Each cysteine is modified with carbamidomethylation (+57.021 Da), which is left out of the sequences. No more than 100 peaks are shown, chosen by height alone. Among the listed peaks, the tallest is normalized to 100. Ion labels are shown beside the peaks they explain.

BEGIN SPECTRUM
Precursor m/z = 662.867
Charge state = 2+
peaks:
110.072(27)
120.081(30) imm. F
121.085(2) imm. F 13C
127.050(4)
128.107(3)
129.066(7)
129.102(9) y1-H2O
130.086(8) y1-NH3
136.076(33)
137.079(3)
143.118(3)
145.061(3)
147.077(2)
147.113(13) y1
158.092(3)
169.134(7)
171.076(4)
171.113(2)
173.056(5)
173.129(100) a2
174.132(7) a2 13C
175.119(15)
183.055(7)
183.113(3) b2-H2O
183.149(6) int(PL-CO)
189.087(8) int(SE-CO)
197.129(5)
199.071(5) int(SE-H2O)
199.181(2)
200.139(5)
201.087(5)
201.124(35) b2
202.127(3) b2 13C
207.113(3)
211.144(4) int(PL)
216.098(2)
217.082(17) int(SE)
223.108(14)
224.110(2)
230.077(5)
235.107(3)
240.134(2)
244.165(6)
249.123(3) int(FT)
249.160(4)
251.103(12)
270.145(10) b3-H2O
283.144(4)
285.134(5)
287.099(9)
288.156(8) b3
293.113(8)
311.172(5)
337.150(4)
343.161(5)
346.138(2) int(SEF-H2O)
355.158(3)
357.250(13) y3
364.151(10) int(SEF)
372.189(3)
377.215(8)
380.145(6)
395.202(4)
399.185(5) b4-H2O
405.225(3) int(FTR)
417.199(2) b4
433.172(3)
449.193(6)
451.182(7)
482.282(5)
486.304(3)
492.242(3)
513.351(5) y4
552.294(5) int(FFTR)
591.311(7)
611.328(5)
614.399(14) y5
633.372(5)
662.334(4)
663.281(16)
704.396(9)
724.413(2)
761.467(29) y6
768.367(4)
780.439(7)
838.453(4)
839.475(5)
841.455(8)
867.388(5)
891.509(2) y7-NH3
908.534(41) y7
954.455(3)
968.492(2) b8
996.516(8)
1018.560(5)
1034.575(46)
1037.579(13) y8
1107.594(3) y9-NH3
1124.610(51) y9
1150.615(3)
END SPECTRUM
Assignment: SLSEFFTRPLK
Probability: 99%
Not ruled out: none in contention
Modified residues: none
Monoisotopic mass: 1323.7187 Da
Intensity explained: 52%
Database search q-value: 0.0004
Observed mass: 1323.719 Da
Stretches of unproven order: S1-L2, P9-L10

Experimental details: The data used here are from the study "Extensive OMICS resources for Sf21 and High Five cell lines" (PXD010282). The study's record names Spodoptera frugiperda and Trichoplusia ni. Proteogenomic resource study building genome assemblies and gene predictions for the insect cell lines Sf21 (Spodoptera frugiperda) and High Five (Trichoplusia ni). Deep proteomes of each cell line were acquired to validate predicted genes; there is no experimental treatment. Experimental condition: strain: Sf21; material: cells; extract: tryptic peptides, high pH reversed-phase prefractionated; method: MaxQuant Andromeda peak list, HCD FTMS. The enzyme used for digestion was trypsin. Multiply charged fragments may be listed at their singly charged m/z, since the data were charge-deconvoluted.